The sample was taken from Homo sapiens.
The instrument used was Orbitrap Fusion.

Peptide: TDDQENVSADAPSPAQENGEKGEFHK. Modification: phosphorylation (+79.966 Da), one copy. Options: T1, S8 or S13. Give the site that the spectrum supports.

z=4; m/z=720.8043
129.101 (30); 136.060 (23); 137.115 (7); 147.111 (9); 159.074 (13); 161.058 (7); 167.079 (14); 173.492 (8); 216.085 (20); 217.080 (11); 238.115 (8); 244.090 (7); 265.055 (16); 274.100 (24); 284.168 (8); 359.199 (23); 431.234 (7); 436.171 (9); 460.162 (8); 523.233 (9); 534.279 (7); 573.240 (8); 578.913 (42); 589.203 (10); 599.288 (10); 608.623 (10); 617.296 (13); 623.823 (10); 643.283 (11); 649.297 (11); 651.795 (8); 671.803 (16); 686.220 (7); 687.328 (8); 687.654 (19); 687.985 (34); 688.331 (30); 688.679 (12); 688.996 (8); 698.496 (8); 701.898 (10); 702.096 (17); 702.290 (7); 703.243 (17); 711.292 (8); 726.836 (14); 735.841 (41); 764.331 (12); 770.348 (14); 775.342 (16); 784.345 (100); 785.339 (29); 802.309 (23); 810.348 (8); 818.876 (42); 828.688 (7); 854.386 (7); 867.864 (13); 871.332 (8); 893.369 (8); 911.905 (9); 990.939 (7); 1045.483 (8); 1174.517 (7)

Localized to S13: TDDQENVSADAPS[+79.9663]PAQENGEKGEFHK. Ion evidence (y15+++ at 578.913 and y15++ at 867.864) fits S13, not S8. Checked against y15+++ at 578.913, b6 at 703.243 and b7 at 802.309: S13 fits, no fit for T1.

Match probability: 99%
Annotation: 129.101 (y1-H2O), 147.111 (y1), 217.080 (b2), 274.100 (internal-SAD), 284.168 (y2), 431.234 (y3), 460.162 (b4), 578.913 (y15+++), 589.203 (b5), 599.288 (y5-H2O), 617.296 (y5), 643.283 (y11-NH3++), 651.795 (y11++), 686.220 (b6-NH3), 703.243 (b6), 726.836 (y13-H2O++), 735.841 (y13++), 770.348 (y14-H3PO4++), 802.309 (b7), 818.876 (y15-H3PO4++), 867.864 (y15++), 871.332 (b8-H2O), 911.905 (y17-H3PO4++), 990.939 (y19-H3PO4++), 1045.483 (y9)